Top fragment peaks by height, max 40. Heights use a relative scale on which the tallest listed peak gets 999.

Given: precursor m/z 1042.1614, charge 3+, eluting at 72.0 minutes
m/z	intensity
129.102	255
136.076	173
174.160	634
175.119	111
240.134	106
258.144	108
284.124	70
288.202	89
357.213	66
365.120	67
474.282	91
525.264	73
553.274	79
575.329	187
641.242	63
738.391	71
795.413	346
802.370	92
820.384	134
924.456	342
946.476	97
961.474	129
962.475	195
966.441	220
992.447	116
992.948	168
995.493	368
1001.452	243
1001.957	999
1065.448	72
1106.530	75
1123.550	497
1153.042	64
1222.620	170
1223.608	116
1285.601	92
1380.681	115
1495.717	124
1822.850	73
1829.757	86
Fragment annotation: y1 = 175.119 | y2 = 288.202 | y3 = 474.282 | y4 = 575.329 | y5 = 738.391 | y6 = 795.413 | y7 = 924.456 | y8 = 995.493 | y9 = 1123.550 | y10 = 1222.620 | y12 = 1380.681 | y13 = 1495.717 | y20++ = 1153.042 | b3 = 258.144 | b4 = 357.213 | b8 = 820.384 | y9-NH3 = 1106.530 | y9-H2O++ = 553.274 | b3-H2O = 240.134 | b6-H2O = 525.264 | b8-H2O = 802.370 | b13-H2O = 1285.601 | int. PGE = 284.124 | imm. Y = 136.076
Proposed peptide: ASVVGEYNPGETVYYN(+0.98)GTVQAEGYTWLR (confidence 90%)
Calculated monoisotopic mass: 3123.4462 Da
Precursor error: +5.2 ppm
Intensity explained: 51%
Observed mass: 3123.462 Da

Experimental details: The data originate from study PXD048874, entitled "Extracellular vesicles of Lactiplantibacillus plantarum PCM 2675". Conditions of this sample: organism: Lactiplantibacillus plantarum; strain: PCM 2675; material: extracellular vesicles; medium: MRS agar. Proteins were digested with trypsin. Analysis was carried out on Q Exactive HF.